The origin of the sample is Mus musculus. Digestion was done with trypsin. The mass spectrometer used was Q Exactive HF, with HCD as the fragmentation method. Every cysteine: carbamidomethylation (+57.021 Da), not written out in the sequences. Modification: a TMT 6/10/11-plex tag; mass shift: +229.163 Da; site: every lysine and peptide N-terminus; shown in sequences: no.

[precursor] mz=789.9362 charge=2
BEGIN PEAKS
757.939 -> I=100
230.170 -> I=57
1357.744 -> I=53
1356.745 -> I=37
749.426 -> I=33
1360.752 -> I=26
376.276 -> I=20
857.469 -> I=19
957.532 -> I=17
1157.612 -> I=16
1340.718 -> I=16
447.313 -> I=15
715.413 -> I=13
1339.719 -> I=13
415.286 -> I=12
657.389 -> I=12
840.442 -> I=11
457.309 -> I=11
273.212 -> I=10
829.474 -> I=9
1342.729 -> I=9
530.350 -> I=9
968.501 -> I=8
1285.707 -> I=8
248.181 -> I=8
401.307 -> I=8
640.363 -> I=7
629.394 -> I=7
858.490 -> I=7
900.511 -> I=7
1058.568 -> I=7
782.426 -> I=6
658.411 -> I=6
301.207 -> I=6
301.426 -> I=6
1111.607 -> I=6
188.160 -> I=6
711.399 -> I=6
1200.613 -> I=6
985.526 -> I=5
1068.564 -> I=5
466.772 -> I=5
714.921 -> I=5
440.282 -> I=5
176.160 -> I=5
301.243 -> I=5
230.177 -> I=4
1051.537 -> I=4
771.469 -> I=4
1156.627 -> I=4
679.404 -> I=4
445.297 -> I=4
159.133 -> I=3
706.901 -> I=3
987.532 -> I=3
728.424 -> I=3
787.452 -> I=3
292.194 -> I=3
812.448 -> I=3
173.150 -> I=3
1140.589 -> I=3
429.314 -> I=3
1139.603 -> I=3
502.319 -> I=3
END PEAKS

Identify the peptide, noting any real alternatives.
ARAEAEQM(+15.99)AK (prob. 99%)

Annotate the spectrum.
230.170 cleaved tag, 273.212 a1, 301.207 b1, 376.276 y1, 429.314 a2, 440.282 b2-NH3, 447.313 y2, 457.309 b2, 530.350 y3-CH4SO, 629.394 a4, 640.363 b4-NH3, 657.389 b4, 658.411 y4-CH4SO, 711.399 b5-NH3, 728.424 b5, 757.939 precursor-CH4SO^2, 787.452 y5-CH4SO, 829.474 a6, 840.442 b6-NH3, 857.469 b6, 858.490 y6-CH4SO, 957.532 a7, 968.501 b7-NH3, 985.526 b7, 987.532 y7-CH4SO, 1051.537 y7, 1058.568 y8-CH4SO, 1068.564 b8-CH4SO, 1139.603 b9-CH4SO

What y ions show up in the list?
y1, y2 and y7.